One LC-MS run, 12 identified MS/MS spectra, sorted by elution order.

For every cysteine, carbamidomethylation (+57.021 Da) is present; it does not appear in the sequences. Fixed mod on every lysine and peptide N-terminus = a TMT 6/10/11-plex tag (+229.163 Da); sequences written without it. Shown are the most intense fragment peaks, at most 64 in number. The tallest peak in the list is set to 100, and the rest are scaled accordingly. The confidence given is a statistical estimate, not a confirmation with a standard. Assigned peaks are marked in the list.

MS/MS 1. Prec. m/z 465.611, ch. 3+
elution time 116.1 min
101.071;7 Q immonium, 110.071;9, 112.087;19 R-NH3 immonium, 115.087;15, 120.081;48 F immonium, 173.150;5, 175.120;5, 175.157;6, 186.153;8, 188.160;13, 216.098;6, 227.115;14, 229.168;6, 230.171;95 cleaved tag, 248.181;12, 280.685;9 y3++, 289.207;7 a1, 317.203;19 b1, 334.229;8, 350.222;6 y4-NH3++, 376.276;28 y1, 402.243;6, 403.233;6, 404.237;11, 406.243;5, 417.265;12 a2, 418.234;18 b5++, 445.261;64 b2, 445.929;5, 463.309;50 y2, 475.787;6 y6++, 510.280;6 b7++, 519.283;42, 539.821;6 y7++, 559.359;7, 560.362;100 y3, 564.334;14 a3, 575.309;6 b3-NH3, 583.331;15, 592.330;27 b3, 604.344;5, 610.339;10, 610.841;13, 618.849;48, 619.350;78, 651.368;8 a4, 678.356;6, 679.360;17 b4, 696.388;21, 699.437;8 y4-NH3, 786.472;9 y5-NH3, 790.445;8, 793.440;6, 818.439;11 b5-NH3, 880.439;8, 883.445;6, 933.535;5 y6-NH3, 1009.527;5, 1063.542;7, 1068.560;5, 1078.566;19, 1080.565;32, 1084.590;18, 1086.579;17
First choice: SQFSRPSK (high)

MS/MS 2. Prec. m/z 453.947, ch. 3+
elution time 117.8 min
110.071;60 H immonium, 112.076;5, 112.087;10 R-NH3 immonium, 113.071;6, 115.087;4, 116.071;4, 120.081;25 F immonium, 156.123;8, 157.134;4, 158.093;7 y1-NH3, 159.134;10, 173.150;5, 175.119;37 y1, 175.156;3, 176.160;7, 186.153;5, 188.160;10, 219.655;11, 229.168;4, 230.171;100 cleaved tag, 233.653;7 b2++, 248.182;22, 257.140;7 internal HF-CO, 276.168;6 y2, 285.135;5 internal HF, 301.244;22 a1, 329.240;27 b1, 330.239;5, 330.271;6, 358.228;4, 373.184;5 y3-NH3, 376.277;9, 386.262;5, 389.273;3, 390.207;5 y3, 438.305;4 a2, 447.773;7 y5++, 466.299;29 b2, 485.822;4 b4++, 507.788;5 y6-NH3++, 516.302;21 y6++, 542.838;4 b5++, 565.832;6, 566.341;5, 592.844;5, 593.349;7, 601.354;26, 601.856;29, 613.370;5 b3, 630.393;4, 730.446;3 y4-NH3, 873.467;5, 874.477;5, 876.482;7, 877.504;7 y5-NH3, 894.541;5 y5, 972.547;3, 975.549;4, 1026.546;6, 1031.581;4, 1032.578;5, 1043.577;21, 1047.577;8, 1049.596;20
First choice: VHFKNTR (high)

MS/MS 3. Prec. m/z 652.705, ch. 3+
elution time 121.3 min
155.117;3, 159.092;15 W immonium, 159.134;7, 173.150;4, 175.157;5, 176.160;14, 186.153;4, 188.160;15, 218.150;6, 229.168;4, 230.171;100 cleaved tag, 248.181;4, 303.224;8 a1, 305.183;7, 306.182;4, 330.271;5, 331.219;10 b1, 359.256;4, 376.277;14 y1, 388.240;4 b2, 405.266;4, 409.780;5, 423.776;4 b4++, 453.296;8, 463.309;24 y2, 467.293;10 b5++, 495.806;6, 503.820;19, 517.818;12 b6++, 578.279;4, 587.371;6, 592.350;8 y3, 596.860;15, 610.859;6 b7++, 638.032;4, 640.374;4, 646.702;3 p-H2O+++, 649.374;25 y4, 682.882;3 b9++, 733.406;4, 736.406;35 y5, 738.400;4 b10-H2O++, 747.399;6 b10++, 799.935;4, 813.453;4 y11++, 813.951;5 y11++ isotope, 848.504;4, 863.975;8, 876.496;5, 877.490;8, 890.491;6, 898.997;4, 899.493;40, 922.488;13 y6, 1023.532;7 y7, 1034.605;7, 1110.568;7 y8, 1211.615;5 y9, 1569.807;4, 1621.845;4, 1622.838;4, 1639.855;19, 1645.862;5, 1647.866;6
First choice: TGKTSTWSGESK (high)

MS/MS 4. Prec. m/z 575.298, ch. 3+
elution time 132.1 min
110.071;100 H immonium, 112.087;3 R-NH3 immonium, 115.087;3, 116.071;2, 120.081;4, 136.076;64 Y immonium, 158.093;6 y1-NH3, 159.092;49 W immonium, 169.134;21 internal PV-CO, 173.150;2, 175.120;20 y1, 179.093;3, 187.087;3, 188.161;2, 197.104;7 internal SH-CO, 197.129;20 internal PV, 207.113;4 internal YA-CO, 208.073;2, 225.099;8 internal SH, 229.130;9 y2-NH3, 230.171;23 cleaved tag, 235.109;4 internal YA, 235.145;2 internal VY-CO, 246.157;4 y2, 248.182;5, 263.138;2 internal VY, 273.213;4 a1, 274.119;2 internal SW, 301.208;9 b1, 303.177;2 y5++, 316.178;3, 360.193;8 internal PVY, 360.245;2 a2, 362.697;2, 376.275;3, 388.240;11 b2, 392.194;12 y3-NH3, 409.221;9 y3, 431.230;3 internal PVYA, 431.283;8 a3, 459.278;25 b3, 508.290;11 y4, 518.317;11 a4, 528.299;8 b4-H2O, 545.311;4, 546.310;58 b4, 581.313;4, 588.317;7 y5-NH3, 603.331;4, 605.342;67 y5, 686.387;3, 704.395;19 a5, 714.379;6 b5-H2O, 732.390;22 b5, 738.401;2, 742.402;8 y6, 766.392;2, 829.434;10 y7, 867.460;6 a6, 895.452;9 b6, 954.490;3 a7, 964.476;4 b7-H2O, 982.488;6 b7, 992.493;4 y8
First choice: ASASWYSHPVYAR (high)

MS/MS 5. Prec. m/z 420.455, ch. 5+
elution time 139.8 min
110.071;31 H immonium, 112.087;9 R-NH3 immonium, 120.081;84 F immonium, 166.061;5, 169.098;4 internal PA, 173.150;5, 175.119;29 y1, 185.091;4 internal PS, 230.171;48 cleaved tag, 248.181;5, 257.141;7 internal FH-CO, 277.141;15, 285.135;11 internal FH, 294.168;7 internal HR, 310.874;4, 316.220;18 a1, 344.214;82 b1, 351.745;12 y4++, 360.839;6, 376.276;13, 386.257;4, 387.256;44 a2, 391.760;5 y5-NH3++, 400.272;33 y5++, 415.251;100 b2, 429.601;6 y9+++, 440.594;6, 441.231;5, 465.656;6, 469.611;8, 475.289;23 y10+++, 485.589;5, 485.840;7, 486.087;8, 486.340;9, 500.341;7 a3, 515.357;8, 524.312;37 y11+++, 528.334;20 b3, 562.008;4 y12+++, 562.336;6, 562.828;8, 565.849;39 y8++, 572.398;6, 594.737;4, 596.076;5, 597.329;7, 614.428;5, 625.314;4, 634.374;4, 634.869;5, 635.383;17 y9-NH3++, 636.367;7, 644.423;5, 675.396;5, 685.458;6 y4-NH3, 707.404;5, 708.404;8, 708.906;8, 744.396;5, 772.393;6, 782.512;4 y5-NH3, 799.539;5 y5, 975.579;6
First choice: NALFHRPSFPAVKR (high)

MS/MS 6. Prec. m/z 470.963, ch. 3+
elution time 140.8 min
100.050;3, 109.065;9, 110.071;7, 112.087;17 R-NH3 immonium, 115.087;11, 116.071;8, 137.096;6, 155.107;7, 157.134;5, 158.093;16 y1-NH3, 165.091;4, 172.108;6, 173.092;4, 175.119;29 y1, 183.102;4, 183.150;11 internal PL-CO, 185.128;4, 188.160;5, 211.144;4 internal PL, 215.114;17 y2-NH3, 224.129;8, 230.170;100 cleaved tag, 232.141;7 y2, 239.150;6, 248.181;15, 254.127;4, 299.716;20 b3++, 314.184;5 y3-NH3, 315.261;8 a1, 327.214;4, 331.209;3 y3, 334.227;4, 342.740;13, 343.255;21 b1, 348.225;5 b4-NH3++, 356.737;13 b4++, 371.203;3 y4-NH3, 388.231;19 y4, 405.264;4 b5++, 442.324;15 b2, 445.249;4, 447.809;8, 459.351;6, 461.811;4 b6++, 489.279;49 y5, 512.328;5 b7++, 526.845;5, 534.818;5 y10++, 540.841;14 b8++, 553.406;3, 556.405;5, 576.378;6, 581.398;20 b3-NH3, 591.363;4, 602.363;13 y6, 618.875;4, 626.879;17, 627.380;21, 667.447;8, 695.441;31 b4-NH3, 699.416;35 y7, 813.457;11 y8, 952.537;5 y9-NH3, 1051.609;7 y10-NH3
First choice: IVRNPLTGVGR (high)

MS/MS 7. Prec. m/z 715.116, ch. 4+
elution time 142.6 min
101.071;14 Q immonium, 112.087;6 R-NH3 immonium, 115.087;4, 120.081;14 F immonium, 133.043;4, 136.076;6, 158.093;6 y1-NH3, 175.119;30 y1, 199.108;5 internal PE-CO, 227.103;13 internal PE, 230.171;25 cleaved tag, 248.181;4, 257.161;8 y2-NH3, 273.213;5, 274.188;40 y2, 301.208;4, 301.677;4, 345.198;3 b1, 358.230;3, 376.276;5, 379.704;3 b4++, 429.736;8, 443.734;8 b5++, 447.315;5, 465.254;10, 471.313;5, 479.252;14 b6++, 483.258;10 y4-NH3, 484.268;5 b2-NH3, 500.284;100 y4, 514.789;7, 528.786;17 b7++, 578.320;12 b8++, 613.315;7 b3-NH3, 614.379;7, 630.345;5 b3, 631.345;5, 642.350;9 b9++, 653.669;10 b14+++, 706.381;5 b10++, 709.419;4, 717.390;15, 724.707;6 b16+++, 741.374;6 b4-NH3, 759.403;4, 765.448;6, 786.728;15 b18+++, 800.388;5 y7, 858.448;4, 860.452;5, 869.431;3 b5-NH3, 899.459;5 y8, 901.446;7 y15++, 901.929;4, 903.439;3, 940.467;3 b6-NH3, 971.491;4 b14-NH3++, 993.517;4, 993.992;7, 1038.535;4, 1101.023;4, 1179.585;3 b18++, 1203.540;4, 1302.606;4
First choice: DREQQAVVQQFREDVNADPEVR (high)

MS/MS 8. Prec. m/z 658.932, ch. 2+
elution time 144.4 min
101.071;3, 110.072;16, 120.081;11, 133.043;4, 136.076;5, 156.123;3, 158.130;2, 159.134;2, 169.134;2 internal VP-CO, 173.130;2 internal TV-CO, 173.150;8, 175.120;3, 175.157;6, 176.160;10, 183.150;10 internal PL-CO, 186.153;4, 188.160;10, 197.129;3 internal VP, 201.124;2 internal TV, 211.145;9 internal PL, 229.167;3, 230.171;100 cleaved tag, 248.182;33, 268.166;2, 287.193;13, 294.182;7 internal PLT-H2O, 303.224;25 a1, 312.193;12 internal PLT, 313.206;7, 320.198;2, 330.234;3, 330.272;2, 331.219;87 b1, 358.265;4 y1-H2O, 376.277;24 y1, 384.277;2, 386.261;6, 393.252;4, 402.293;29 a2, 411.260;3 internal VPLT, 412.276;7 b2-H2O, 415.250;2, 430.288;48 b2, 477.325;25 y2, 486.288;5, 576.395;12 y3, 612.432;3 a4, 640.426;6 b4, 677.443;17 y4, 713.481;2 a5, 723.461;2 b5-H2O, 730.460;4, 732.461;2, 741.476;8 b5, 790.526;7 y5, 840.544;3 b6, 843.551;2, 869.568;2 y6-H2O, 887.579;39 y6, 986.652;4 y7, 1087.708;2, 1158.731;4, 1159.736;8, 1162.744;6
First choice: TVPLTVTK (high)

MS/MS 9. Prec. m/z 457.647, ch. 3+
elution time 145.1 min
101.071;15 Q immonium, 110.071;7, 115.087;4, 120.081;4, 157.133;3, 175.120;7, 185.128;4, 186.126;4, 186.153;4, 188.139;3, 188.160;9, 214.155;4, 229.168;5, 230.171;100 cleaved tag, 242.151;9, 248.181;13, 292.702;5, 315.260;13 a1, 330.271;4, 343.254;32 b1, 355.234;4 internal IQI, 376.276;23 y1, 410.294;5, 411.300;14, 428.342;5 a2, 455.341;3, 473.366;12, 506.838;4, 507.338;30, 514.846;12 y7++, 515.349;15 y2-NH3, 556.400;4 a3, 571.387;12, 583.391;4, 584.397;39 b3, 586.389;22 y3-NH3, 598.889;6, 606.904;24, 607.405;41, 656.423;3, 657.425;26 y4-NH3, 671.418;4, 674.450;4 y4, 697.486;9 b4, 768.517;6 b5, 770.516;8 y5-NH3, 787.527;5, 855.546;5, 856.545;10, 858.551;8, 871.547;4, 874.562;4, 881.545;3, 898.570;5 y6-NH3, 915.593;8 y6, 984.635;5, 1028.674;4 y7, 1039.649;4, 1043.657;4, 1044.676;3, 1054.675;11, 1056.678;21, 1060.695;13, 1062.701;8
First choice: LIQIAARK (high)

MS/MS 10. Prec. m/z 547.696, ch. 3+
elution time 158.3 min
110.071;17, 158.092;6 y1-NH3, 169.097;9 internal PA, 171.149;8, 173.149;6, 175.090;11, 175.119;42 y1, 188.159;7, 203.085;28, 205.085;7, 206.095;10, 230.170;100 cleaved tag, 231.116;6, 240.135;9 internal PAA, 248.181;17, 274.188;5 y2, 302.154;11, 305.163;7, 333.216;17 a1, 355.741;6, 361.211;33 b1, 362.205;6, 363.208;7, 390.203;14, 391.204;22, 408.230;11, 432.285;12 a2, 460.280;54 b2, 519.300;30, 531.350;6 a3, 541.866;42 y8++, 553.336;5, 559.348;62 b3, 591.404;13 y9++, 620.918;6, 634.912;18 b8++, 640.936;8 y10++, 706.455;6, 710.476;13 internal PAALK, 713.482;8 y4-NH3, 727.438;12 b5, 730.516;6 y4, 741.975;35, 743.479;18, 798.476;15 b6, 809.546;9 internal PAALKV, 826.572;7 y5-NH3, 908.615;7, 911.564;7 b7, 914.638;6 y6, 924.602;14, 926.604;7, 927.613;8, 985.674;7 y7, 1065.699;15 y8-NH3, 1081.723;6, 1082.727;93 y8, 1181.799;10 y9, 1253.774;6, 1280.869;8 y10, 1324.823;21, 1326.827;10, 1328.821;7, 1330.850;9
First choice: MVVPAALKVVR (high)

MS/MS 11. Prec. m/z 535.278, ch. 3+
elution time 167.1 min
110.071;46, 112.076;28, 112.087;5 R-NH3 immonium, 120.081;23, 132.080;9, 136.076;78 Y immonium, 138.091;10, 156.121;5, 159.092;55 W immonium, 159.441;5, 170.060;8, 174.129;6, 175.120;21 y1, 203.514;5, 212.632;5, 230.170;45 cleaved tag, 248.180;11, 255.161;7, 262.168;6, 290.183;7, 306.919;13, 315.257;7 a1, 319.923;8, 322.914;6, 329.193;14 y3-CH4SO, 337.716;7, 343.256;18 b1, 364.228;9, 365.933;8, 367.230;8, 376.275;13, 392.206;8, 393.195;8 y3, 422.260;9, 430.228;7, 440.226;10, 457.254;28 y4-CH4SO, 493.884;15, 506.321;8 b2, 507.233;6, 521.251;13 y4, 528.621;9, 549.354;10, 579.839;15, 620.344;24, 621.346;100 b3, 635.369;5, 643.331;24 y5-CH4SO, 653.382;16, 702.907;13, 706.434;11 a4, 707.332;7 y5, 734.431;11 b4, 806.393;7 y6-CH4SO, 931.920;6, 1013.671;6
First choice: LYDLYWQAM(+15.99)R (high)

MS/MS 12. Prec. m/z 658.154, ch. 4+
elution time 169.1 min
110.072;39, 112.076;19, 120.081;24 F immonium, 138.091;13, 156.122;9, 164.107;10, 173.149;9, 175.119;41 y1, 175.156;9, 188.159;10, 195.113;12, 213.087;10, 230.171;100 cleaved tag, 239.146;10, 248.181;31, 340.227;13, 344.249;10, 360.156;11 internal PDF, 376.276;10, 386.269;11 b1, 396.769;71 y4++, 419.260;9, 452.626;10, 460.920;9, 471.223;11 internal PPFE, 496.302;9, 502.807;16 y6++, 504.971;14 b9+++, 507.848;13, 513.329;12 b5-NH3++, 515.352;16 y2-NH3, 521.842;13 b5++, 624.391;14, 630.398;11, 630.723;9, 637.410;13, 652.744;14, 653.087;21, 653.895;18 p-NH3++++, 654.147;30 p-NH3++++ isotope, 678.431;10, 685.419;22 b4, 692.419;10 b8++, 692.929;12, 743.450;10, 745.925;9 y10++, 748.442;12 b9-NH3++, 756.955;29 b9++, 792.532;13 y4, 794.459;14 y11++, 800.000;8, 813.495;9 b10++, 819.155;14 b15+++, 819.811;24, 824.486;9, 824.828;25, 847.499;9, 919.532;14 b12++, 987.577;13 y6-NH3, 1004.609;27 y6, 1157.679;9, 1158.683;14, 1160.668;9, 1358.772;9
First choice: RGIEKPPFELPDFIKR (high)

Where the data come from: The biological material was derived from Mus musculus. Experimental condition: strain: C3H/10T1/2; material: cell lysate; extract: 4xS1m aptamer RNA pulldown, RNase A eluate. The proteins had been digested by trypsin. The mass spectrometer used was LTQ Orbitrap Elite, with HCD as the fragmentation method.